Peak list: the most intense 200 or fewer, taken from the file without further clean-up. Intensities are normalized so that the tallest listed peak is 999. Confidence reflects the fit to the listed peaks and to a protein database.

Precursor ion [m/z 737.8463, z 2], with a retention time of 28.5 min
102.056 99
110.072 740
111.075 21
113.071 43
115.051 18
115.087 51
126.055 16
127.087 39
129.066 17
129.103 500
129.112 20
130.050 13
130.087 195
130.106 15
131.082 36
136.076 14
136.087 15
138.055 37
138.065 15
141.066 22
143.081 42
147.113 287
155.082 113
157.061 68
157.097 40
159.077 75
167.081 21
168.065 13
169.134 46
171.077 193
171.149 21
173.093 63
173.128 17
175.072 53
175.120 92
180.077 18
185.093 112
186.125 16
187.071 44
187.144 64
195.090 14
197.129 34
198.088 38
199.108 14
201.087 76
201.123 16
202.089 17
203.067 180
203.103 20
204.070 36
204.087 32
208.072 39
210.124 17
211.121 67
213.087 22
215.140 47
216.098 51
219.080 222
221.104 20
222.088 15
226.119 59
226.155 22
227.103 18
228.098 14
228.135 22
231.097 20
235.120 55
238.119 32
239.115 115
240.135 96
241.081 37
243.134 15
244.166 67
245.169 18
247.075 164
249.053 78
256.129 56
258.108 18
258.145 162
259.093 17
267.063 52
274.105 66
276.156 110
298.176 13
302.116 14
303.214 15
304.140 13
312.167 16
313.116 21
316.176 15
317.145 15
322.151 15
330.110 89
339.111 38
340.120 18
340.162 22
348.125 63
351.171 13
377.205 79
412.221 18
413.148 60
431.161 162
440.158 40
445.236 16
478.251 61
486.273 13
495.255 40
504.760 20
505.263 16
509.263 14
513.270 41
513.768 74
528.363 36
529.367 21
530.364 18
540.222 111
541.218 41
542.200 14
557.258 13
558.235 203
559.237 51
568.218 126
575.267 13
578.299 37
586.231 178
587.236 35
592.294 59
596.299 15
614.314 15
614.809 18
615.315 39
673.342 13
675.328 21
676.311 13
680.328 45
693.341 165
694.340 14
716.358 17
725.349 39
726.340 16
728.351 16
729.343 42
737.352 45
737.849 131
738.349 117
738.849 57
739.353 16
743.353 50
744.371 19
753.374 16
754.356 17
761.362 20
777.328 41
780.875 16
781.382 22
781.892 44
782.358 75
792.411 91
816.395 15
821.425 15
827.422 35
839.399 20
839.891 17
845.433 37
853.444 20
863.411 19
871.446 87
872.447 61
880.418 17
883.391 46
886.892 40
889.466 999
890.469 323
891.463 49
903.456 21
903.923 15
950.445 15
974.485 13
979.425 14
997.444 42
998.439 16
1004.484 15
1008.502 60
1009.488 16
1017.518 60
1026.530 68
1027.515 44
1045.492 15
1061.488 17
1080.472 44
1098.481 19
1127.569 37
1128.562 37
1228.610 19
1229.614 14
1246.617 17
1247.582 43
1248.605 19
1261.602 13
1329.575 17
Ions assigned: 147.113 [y1] | 276.156 [y2] | 377.205 [y3] | 478.251 [y4] | 592.294 [y5] | 693.341 [y6] | 792.411 [y7] | 889.466 [y8] | 445.236 [y8^2] | 1026.530 [y9] | 513.768 [y9^2] | 1127.569 [y10] | 1228.610 [y11] | 614.809 [y11^2] | 680.328 [y12^2] | 247.075 [b2] | 348.125 [b3] | 586.231 [b5] | 782.358 [b7] | 883.391 [b8] | 997.444 [b9] | 1098.481 [b10] | 129.103 [y1-18] | 130.087 [y1-17] | 258.145 [y2-18] | 575.267 [y5-17] | 675.328 [y6-18] | 676.311 [y6-17] | 871.446 [y8-18] | 1008.502 [y9-18] | 1009.488 [y9-17] | 504.760 [y9-18^2] | 330.110 [b3-18] | 431.161 [b4-18] | 568.218 [b5-18] | 979.425 [b9-18] | 1080.472 [b10-18] | 219.080 [a2] | 558.235 [a5] | 754.356 [a7] | 729.343 [p-17^2] | 737.849 [p^2] | 169.134 [int(PV-28)] | 173.128 [int(VT-28)] | 185.093 [int(TT-18)] | 197.129 [int(PV)] | 198.088 [int(TN-18)] | 201.123 [int(VT)] | 203.103 [int(TT)] | 211.121 [int(TH-28)] | 213.087 [int(TE-18)] | 216.098 [int(TN)] | 221.104 [int(TH-18)] | 231.097 [int(TE)] | 235.120 [int(HP)] | 239.115 [int(TH)] | 298.176 [int(PVT)] | 317.145 [int(TNT)] | 322.151 [int(TTH-18)] | 340.162 [int(TTH)] | 412.221 [int(PVTN)] | 513.270 [int(PVTNT)] | 614.314 [int(PVTNTT)] | 102.056 [immonium E] | 110.072 [immonium H] | 111.075 [immonium H+i] | 505.263 [y9-18^2+i] | 559.237 [a5+i] | 587.236 [b5+i] | 694.340 [y6+i] | 738.349 [p^2+i] | 738.849 [p^2+2i] | 739.353 [p^2+3i] | 872.447 [y8-18+i] | 890.469 [y8+i] | 998.439 [b9+i] | 1229.614 [y11+i]
Best candidate: DMTTHPVTNTTEK - 99%
PTMs: none; Calculated mass: 1473.6770 Da; Error: +0.7 ppm; Measured neutral mass: 1473.678 Da

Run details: Organism: Homo sapiens. The sample: material: colon mucosa biopsy (sigmoid); clinical group: healthy control; method: nanoLC C18, Q Exactive Plus, positive DDA, label-free. Ion dissociation was performed by HCD.